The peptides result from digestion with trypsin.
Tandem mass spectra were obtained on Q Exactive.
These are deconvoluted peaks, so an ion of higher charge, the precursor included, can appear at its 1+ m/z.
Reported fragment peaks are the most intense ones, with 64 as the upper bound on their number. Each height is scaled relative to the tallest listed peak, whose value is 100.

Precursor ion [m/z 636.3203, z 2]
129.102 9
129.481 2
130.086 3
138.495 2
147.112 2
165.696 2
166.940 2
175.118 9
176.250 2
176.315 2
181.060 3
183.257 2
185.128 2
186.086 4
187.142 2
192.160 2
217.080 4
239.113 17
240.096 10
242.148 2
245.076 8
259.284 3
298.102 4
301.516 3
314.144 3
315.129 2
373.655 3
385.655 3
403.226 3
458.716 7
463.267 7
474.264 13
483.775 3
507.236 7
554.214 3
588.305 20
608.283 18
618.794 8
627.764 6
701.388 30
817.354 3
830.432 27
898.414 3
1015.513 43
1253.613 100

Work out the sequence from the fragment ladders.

The precursor ion (m/z 636.3203, charge 2+) has a neutral mass of 1270.626 Da.

From the C-terminus, the y series, with water plus one proton (19.018) as its origin:
y1 175.118: +156.100 = R
y3 403.226: +228.108 = possibly D + L/I, or E + V, or M + P (order not shown)
y4 474.264: +71.038 = A
y5 588.305: +114.041 = N
y6 701.388: +113.083 = L/I
y7 830.432: +129.044 = E
y9 1015.513: +185.081 = possibly A + N, or G + Q (order not shown)
What remains between the final y ion and the whole peptide (MH+)? 256.12 = tentatively Q + Q

So far the sequence reads [256.12][185.081]ELNA[228.108]R, with masses in place of the unread parts. L = Leu or Ile.

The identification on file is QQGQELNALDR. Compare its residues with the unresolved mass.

QQ weighs 256.117, for the gap of 256.12.
GQ weighs 185.080, for the gap of 185.081.
LD weighs 228.111, for the gap of 228.108.
The whole peptide comes to 1270.627 Da, against 1270.626 measured.

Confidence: 99%
Labelled peaks: {"y1": 175.118, "y3": 403.226, "y4": 474.264, "y5": 588.305, "y6": 701.388, "y7": 830.432, "y9": 1015.513, "b3": 314.144, "b2-H2O": 239.113, "b2-NH3": 240.096, "b5-NH3": 554.214, "AL internal": 185.128, "QG internal": 186.086, "GQE internal": 315.129}